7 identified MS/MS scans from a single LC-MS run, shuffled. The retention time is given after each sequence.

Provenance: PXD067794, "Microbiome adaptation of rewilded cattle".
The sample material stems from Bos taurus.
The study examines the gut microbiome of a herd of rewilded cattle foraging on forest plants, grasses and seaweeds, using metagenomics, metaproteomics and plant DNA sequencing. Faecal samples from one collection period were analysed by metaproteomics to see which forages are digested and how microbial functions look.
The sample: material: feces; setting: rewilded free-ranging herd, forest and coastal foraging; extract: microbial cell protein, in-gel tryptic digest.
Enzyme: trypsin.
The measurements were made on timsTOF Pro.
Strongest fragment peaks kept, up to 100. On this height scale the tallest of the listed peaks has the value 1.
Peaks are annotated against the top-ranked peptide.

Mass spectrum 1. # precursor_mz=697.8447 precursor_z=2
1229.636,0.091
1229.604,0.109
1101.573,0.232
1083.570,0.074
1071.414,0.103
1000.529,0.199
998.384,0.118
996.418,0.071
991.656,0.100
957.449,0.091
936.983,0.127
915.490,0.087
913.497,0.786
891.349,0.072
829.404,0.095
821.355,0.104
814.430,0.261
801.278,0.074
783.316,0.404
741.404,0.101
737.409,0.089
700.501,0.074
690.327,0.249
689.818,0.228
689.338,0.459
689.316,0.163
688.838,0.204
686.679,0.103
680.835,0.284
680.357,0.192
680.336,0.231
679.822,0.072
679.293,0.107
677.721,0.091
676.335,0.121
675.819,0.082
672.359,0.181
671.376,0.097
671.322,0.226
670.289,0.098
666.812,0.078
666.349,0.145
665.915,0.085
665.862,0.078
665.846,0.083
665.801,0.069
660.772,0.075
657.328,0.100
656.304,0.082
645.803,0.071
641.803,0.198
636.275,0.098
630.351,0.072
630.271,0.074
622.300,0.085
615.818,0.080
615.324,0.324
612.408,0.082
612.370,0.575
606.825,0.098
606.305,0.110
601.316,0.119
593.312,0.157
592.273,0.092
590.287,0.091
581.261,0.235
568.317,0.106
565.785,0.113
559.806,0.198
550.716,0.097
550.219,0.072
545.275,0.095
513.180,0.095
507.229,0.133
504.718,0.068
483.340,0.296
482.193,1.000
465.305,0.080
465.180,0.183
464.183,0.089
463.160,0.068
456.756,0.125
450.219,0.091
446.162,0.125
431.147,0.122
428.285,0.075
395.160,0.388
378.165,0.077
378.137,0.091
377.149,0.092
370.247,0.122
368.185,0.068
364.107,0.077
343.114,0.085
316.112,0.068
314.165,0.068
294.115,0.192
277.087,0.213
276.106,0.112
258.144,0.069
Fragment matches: 294.115 [y2 +QM(+15.99)] | 395.160 [y3 +T] | 482.193 [y4 +S] | 581.261 [y5 +V] | 783.316 [y7 +SD] | 370.247 [b3 +IQK] | 612.370 [b5 +LE] | 814.430 [b7 +SD] | 913.497 [b8 +V] | 1000.529 [b9 +S] | 1101.573 [b10 +T] | 1229.636 [b11 +Q] | 615.324 [b11++] | 277.087 [y2-NH3] | 377.149 [y3-H2O] | 378.137 [y3-NH3] | 464.183 [y4-H2O] | 1083.570 [b10-H2O] | 665.846 [parent-CH4SO++] | 688.838 [parent-H2O++] | 689.338 [parent-NH3++]
Match: IQKLESDVSTQM(+15.99)
Conf.: almost certain
RT (min): 18.6

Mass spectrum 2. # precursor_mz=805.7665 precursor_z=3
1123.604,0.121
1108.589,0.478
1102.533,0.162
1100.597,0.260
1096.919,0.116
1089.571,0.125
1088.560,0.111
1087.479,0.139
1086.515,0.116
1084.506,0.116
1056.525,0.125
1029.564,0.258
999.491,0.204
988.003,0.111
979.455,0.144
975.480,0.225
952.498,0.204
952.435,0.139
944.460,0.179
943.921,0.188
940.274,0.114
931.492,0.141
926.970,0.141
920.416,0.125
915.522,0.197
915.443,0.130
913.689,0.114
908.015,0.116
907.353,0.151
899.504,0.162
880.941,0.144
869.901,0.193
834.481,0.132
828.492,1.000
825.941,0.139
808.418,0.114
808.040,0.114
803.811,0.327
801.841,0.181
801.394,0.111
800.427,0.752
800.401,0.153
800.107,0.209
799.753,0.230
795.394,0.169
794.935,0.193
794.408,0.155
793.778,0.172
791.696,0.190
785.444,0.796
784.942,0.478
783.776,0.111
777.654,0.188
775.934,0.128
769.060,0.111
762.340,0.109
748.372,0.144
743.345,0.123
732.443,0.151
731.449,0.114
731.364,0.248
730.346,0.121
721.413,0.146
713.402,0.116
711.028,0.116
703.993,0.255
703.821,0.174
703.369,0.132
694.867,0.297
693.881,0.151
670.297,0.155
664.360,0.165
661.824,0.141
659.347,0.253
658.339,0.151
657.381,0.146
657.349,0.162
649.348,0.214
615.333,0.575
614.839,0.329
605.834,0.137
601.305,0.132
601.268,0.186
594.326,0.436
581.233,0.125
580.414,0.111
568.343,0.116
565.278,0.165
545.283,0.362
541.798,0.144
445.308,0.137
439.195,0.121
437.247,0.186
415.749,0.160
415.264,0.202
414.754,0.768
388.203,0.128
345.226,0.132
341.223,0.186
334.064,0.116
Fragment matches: 345.226 [y3 +GLR] | 731.449 [y7] | 828.492 [y8 +P] | 414.754 [y8++] | 915.522 [y9 +S] | 1029.564 [y10 +N] | 1100.597 [y11 +A] | 614.839 [y12++ +Q] | 664.360 [y13++ +V] | 784.942 [y15++ +QL] | 834.481 [y16++ +V] | 908.015 [y17++ +F] | 975.480 [b9] | 1088.560 [b10 +L] | 541.798 [y11-H2O++] | 605.834 [y12-H2O++] | 775.934 [y15-H2O++] | 899.504 [y17-NH3++] | 730.346 [b7-H2O] | 799.753 [parent-H2O+++] | 800.107 [parent-NH3+++] | 785.444 [y15++ isotope] | 1089.571 [b10 isotope]
Match: SIDN(+0.98)GIFVQLVQANSPSSLVGLR
Conf.: highly likely
RT (min): 78.7

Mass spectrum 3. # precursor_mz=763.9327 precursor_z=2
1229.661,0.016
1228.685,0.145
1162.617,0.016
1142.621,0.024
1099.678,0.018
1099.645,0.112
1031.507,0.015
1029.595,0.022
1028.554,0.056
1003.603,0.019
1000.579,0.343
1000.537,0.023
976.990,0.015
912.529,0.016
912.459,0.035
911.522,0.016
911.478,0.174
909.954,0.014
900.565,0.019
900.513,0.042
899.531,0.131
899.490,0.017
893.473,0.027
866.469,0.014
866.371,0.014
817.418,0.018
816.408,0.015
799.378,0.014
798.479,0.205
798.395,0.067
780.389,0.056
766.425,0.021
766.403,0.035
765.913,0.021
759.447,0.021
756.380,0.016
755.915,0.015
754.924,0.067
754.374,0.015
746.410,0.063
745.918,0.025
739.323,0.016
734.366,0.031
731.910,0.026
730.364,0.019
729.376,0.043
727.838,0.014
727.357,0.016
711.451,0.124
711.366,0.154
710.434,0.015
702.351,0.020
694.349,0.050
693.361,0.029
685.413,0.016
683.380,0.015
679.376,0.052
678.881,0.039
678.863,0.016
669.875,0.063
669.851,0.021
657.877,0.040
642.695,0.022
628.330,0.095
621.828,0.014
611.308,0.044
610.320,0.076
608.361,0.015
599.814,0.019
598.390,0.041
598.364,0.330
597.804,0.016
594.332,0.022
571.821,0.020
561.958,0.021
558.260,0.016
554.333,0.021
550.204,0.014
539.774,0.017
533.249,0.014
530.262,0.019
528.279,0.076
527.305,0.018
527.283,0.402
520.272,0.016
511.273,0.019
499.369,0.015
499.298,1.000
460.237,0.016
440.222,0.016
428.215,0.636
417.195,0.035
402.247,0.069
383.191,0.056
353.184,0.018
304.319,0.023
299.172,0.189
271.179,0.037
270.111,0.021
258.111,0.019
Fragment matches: 402.247 [y4] | 499.298 [y5 +P] | 598.364 [y6 +V] | 711.451 [y7 +L] | 798.479 [y8 +S] | 899.531 [y9 +T] | 1000.579 [y10 +T] | 1099.645 [y11 +V] | 1228.685 [y12 +E] | 678.881 [y13++ +Q] | 299.172 [b2 +(+57.02)-IQ] | 428.215 [b3 +E] | 527.283 [b4 +V] | 628.330 [b5 +T] | 729.376 [b6 +T] | 816.408 [b7 +S] | 1028.554 [b9 +LV] | 669.875 [y13-H2O++] | 610.320 [b5-H2O] | 611.308 [b5-NH3] | 711.366 [b6-H2O] | 798.395 [b7-H2O] | 799.378 [b7-NH3] | 911.478 [b8-H2O] | 912.459 [b8-NH3] | 271.179 [a2] | 754.924 [parent-H2O++]
Match: (+57.02)-IQEVTTSLVPGAVR
Conf.: highly likely
RT (min): 46.1

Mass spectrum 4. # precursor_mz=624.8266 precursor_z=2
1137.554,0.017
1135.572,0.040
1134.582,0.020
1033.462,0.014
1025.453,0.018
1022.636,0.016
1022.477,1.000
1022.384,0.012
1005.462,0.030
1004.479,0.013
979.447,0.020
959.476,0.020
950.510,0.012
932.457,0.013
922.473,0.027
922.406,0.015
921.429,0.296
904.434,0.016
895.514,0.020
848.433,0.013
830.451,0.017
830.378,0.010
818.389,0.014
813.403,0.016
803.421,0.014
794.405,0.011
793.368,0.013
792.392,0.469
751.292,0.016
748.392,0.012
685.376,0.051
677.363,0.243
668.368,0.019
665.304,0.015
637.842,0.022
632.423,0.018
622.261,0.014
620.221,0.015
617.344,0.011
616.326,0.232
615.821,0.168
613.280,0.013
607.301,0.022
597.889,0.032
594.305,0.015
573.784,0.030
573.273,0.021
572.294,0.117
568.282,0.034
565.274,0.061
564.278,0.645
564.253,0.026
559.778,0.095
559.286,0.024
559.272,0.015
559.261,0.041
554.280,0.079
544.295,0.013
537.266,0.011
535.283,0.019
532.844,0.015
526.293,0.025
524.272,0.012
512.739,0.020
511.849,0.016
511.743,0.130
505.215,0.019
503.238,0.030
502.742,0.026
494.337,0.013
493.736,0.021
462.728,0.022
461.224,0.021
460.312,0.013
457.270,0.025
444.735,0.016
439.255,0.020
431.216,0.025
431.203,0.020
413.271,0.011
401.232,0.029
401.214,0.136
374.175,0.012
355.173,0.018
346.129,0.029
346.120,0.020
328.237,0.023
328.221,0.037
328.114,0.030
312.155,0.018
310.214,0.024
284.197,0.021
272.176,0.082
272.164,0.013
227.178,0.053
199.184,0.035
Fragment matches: 272.176 [y2 +PR] | 401.214 [y3 +Q(+0.98)] | 564.278 [y4 +Y] | 677.363 [y5 +I] | 792.392 [y6 +D] | 921.429 [y7 +E] | 461.224 [y7++] | 1022.477 [y8 +T] | 511.743 [y8++] | 1135.572 [y9 +L] | 568.282 [y9++] | 227.178 [b2 +LL] | 328.221 [b3 +T] | 457.270 [b4 +E] | 572.294 [b5 +D] | 685.376 [b6 +I] | 848.433 [b7 +Y] | 1004.479 [y8-H2O] | 1005.462 [y8-NH3] | 502.742 [y8-H2O++] | 503.238 [y8-NH3++] | 559.286 [y9-H2O++] | 559.778 [y9-NH3++] | 310.214 [b3-H2O] | 439.255 [b4-H2O] | 554.280 [b5-H2O] | 959.476 [b8-H2O] | 199.184 [a2] | 544.295 [a5] | 615.821 [parent-H2O++] | 616.326 [parent-NH3++]
Match: LLTEDIYQ(+0.98)PR
Conf.: almost certain
RT (min): 40.4

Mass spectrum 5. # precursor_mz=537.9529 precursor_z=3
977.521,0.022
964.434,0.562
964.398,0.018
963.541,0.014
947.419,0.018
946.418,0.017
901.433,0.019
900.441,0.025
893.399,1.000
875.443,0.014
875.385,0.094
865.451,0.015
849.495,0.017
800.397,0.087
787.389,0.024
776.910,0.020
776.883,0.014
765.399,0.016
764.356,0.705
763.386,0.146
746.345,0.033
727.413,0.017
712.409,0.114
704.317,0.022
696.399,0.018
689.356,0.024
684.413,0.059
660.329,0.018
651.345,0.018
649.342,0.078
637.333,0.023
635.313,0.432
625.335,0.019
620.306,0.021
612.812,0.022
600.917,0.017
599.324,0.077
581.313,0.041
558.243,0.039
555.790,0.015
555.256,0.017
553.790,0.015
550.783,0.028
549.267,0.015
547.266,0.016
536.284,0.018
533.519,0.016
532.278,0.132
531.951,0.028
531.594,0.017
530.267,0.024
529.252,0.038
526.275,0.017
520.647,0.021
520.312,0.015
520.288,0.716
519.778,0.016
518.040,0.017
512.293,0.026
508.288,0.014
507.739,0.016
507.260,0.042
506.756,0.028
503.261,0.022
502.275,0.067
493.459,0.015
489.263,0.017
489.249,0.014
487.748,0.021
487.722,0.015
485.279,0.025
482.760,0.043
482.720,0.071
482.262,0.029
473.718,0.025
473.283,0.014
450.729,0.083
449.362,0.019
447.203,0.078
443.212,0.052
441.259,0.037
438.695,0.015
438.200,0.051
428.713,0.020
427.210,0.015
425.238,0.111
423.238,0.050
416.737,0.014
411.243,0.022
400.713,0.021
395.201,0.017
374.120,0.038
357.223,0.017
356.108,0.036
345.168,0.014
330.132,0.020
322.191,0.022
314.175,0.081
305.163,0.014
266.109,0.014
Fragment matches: 502.275 [y4] | 649.342 [y5 +F] | 763.386 [y6 +N] | 900.441 [y7 +H] | 450.729 [y7++] | 507.260 [y8++ +I] | 550.783 [y9++ +S] | 441.259 [b4] | 512.293 [b5 +A] | 599.324 [b6 +S] | 712.409 [b7 +I] | 425.238 [b8++ +H] | 482.262 [b9++ +N] | 555.790 [b10++ +F] | 612.812 [b11++ +N] | 746.345 [y6-NH3] | 581.313 [b6-H2O] | 684.413 [a7] | 531.951 [parent-H2O+++] | 532.278 [parent-NH3+++]
Match: RGNLASIHNFNVNR
Conf.: almost certain
RT (min): 22.5

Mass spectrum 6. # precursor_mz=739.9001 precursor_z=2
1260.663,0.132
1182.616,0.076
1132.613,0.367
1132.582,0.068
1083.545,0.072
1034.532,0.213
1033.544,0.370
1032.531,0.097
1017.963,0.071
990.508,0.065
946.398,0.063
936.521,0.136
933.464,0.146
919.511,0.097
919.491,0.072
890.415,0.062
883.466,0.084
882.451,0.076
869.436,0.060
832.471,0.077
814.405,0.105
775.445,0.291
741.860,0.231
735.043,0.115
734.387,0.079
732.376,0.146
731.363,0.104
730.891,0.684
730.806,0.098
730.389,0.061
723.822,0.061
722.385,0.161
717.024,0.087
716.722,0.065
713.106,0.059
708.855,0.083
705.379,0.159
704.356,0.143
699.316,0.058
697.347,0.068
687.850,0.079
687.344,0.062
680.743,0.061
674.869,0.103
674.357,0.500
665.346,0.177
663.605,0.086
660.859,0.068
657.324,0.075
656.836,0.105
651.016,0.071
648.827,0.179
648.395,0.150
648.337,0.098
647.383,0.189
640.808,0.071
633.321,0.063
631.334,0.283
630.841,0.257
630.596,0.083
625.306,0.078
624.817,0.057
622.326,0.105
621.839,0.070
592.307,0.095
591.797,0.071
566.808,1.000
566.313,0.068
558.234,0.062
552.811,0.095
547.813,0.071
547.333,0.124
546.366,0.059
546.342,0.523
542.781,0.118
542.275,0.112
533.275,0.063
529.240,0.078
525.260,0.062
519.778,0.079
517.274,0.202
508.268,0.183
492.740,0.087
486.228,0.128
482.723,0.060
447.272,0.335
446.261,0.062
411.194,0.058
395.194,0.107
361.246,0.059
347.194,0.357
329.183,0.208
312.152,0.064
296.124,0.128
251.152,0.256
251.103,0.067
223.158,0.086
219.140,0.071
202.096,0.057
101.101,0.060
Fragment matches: 347.194 [y3 +QSL] | 446.261 [y4 +V] | 704.356 [y7 +GSN] | 933.464 [y9 +TQ] | 1032.531 [y10 +V] | 251.152 [b2 +HI] | 447.272 [b4 +PV] | 546.342 [b5 +V] | 647.383 [b6 +T] | 775.445 [b7 +Q] | 832.471 [b8 +G] | 919.491 [b9 +S] | 1033.544 [b10 +N] | 517.274 [b10++] | 1132.613 [b11 +V] | 566.808 [b11++] | 1260.663 [b12 +Q] | 630.841 [b12++] | 674.357 [b13++ +S] | 329.183 [y3-H2O] | 814.405 [y8-H2O] | 508.268 [b10-H2O++] | 621.839 [b12-H2O++] | 622.326 [b12-NH3++] | 665.346 [b13-H2O++] | 223.158 [a2] | 730.891 [parent-H2O++]
Match: HIPVVTQGSNVQSL
Conf.: almost certain
RT (min): 38.7

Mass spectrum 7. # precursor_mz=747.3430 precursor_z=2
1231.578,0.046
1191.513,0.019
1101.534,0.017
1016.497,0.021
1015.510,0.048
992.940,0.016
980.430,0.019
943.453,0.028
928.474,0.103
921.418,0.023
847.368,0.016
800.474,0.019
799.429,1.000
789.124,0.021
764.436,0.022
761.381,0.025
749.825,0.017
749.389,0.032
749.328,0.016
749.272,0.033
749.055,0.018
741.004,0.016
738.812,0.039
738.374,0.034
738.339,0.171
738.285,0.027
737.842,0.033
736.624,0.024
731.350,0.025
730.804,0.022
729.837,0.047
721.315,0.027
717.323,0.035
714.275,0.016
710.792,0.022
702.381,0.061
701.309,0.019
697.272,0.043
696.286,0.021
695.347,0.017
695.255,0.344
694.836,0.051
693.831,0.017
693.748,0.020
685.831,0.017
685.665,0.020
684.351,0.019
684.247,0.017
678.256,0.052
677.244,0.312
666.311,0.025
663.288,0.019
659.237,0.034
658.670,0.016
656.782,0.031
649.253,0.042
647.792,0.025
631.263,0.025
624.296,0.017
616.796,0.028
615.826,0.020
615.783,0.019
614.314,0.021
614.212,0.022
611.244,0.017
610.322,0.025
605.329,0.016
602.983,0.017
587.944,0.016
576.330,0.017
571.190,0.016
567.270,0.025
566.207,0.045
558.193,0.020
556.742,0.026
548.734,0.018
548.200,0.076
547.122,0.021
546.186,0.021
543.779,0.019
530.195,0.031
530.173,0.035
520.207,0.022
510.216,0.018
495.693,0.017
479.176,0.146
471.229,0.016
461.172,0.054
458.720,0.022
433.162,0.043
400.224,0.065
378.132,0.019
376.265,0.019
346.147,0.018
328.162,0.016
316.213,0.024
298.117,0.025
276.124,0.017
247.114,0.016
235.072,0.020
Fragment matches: 605.329 [y5] | 702.381 [y6 +P] | 799.429 [y7 +P] | 400.224 [y7++] | 928.474 [y8 +E] | 1015.510 [y9 +S] | 1231.578 [y11 +DT] | 378.132 [b3 +FDD] | 479.176 [b4 +T] | 566.207 [b5 +S] | 695.255 [b6 +E] | 461.172 [b4-H2O] | 548.200 [b5-H2O] | 677.244 [b6-H2O] | 738.339 [parent-H2O++]
Match: FDDTSEPPTETVR
Conf.: almost certain
RT (min): 23.7